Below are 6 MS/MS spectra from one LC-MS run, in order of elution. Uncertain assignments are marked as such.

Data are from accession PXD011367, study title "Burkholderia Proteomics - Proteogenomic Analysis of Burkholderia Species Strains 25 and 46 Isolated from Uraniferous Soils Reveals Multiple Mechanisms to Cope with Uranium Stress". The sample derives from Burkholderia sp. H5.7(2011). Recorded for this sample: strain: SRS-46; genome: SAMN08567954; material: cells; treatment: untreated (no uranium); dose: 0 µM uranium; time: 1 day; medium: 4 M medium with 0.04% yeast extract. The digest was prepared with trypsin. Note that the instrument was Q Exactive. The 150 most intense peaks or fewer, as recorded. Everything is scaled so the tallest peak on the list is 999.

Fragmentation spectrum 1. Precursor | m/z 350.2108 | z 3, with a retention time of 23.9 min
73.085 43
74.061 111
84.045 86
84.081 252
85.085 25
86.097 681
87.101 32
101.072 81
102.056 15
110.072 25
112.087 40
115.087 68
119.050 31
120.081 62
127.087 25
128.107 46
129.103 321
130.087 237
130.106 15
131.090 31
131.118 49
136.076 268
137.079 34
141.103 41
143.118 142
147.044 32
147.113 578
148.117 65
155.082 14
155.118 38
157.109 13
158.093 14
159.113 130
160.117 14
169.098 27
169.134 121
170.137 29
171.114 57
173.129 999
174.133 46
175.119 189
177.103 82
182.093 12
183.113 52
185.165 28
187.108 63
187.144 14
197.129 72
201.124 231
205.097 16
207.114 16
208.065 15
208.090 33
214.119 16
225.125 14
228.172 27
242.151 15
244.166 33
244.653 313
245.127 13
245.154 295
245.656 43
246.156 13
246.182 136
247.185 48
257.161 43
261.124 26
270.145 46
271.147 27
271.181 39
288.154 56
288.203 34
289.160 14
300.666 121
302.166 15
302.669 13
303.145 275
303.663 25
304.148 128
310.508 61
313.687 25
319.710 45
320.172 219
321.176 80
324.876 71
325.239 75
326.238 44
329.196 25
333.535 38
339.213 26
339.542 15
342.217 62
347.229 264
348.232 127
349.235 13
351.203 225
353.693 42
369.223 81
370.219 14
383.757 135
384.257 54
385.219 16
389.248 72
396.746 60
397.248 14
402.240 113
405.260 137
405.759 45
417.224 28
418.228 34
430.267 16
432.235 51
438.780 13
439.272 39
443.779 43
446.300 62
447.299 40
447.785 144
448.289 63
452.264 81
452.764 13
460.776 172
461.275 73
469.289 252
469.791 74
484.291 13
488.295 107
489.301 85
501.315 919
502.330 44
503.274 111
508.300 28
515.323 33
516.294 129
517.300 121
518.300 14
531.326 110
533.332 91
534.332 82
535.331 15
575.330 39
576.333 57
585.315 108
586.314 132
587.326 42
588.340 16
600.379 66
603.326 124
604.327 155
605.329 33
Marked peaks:
74.061: y1++
84.081: imm(K-NH3)
85.085: imm(K-NH3) M+1
112.087: imm(R-NH3)
129.103: y1-H2O
130.087: y1-NH3
130.106: y1-H2O M+1
131.090: y1-NH3 M+1
136.076: imm(Y)
137.079: imm(Y) M+1
147.113: y1
148.117: y1 M+1
228.172: y2-H2O
246.182: y2
247.185: y2 M+1
270.145: internal SVT-H2O
288.154: internal SVT
289.160: internal SVT M+1
302.166: b5++
303.145: b2-NH3
304.148: b2-NH3 M+1
320.172: b2
321.176: b2 M+1
347.229: y3
348.232: y3 M+1
349.235: y3 M+2
417.224: b3
446.300: y4
488.295: a4
515.323: y5-H2O
516.294: b4
533.332: y5
575.330: a5
585.315: b5-H2O
603.326: b5
Assignment: YRPVSVTVK
ID confidence: 99%
Calculated mass: 1047.6077 Da | Share of listed intensity explained: 30% | Order not shown by the fragments: Y1-R2

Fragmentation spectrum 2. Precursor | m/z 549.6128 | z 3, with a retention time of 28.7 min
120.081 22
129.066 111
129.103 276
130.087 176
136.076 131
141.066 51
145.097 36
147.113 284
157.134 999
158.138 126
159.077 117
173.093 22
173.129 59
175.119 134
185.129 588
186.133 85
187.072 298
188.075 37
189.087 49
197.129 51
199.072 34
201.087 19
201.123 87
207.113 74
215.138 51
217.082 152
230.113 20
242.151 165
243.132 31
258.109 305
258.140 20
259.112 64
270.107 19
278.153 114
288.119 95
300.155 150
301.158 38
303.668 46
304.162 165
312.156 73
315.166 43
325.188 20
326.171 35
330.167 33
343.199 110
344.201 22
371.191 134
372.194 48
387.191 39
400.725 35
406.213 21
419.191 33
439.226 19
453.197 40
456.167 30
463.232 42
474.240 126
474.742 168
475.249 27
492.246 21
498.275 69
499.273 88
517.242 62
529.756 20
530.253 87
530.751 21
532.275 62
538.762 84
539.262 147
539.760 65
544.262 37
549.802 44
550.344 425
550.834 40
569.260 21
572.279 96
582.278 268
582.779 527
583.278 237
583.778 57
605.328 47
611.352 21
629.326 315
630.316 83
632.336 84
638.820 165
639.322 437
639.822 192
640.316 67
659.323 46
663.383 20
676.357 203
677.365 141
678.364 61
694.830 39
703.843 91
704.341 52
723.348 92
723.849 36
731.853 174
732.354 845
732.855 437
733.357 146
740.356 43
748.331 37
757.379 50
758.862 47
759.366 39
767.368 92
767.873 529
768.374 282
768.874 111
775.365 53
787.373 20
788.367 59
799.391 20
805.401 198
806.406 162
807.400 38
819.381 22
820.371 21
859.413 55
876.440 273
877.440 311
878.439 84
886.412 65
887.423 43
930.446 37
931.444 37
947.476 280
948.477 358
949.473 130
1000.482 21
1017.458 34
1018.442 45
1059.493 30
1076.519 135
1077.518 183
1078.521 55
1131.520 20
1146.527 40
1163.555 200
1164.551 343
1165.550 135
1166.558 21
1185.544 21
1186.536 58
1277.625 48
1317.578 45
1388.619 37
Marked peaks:
129.103: y1-H2O
130.087: y1-NH3
147.113: y1
157.134: a2
158.138: a2 M+1
185.129: b2
186.133: b2 M+1
242.151: b3
258.109: internal AGE
259.112: internal AGE M+1
270.107: internal SEA-H2O
278.153: y2
288.119: internal SEA
300.155: internal GEL
301.158: internal GEL M+1
330.167: y7-NH3++
343.199: a4
344.201: a4 M+1
371.191: b4
372.194: b4 M+1
387.191: internal GELS
406.213: y4
463.232: y5
474.240: y10++
529.756: y11-H2O++
530.253: y11-NH3++
530.751: y11-NH3++ M+1
538.762: y11++
582.278: y12++
638.820: y13++
676.357: y7
677.365: y7 M+1
678.364: y7 M+2
694.830: y14-NH3++
731.853: y15++
758.862: y16-NH3++
759.366: y16-NH3++ M+1
767.368: y16++
788.367: y8-NH3
805.401: y8
806.406: y8 M+1
859.413: y9-NH3
876.440: y9
930.446: y10-NH3
931.444: y10-NH3 M+1
947.476: y10
1059.493: y11-NH3
1076.519: y11
1146.527: y12-NH3
1163.555: y12
Assignment: LAGELSEAAEGRGGAMK
ID confidence: 99%
Calculated mass: 1645.8094 Da | Share of listed intensity explained: 40% | Order not shown by the fragments: G11-R12, G14-A15

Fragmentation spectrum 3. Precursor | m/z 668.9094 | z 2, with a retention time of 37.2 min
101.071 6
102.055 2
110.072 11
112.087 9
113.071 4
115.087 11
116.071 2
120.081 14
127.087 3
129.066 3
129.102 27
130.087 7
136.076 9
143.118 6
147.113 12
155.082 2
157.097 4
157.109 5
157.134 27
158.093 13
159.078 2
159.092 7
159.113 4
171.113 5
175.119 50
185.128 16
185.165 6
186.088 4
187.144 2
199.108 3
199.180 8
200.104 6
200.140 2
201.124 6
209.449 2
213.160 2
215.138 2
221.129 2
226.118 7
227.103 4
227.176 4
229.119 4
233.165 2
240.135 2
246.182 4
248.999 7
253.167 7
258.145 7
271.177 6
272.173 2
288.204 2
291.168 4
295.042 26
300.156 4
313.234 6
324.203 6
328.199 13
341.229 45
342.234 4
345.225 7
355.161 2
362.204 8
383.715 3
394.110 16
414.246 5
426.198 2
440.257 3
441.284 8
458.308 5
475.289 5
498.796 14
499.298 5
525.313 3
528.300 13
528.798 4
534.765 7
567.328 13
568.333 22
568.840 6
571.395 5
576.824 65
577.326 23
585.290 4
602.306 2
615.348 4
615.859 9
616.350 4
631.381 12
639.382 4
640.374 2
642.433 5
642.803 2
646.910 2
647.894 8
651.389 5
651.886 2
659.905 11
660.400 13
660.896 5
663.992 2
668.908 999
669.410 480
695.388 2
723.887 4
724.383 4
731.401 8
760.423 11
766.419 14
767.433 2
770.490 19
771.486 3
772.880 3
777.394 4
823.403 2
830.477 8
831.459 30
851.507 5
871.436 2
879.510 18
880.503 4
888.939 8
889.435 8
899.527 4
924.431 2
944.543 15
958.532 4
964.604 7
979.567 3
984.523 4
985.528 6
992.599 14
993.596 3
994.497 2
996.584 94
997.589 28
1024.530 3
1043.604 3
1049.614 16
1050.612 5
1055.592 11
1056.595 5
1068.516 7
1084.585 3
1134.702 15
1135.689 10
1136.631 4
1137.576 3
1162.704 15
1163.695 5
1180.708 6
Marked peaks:
101.071: imm(Q)
102.055: imm(E)
112.087: imm(R-NH3)
143.118: internal LG-CO
157.109: y1-H2O
157.134: a2
158.093: y1-NH3
171.113: internal LG
175.119: y1
185.128: b2
199.108: internal PE-CO
199.180: internal IL-CO
200.104: internal QA
227.103: internal PE
227.176: internal IL
271.177: y2-NH3
288.204: y2
313.234: a3
324.203: b3-NH3
328.199: y3-NH3
341.229: b3
342.234: b3 M+1
345.225: y3
355.161: internal PEQ
383.715: b7++
426.198: internal PEQA
440.257: b8++
441.284: y4-NH3
458.308: y4
498.796: y9++
499.298: y9++ M+1
525.313: b10++
567.328: b5
568.333: y10-NH3++
568.840: y10-NH3++ M+1
571.395: y5
642.433: y6
659.905: precursor-H2O++
660.400: precursor-NH3++
660.896: precursor-NH3++ M+1
668.908: precursor++
669.410: precursor++ M+1
695.388: b6
766.419: b7
770.490: y7
771.486: y7 M+1
851.507: a8
879.510: b8
899.527: y8
979.567: y9-NH3
992.599: b9
993.596: b9 M+1
996.584: y9
997.589: y9 M+1
1049.614: b10
1050.612: b10 M+1
1134.702: a11
1162.704: b11
Assignment: ALRPEQAILGLR
ID confidence: 99%
Calculated mass: 1335.7987 Da | Share of listed intensity explained: 77% | Order not shown by the fragments: A1-L2

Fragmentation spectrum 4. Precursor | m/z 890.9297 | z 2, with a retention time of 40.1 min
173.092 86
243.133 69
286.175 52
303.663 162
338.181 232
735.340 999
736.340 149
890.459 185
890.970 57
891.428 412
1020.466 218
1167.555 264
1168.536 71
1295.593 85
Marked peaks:
173.092: b2
243.133: internal LE
286.175: b3
338.181: y2
735.340: y6
736.340: y6 M+1
1020.466: y9
1295.593: y11
Assignment: TALEAQFEGVPGQDYR
ID confidence: 90%
Calculated mass: 1779.8428 Da | Share of listed intensity explained: 62% | Order not shown by the fragments: T1-A2, E4-A5, Q6-F7, E8-V10, P11-D14, Y15-R16

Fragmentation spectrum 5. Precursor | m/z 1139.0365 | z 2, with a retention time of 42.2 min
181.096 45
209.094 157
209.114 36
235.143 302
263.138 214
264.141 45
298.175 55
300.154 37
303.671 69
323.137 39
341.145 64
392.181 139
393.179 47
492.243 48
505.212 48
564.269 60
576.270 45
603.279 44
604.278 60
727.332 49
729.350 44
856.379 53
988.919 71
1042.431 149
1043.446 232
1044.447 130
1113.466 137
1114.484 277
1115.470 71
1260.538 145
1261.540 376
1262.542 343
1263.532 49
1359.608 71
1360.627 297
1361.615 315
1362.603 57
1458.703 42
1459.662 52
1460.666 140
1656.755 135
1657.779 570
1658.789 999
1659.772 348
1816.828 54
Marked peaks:
392.181: b3
564.269: y6
603.279: b6-H2O
727.332: y7
856.379: y8
1042.431: y10
1113.466: y11
1260.538: y12
1359.608: y13
1458.703: y14
1656.755: y16
Assignment: YIDAGTPTVVFAGEEYGTGSSR
ID confidence: 90%
Calculated mass: 2276.0597 Da | Share of listed intensity explained: 15% | Order not shown by the fragments: Y1-D3, A4-T6, P7-T8, G13-E14, G17-R22

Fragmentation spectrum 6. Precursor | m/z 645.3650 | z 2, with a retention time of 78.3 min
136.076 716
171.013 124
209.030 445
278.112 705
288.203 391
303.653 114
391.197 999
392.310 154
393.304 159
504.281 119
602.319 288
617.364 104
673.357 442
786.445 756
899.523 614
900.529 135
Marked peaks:
391.197: y3
504.281: y4
617.364: y5
673.357: b6
786.445: b7
899.523: b8
900.529: b8 M+1
Assignment: MKPTKSILSER
ID confidence: 80%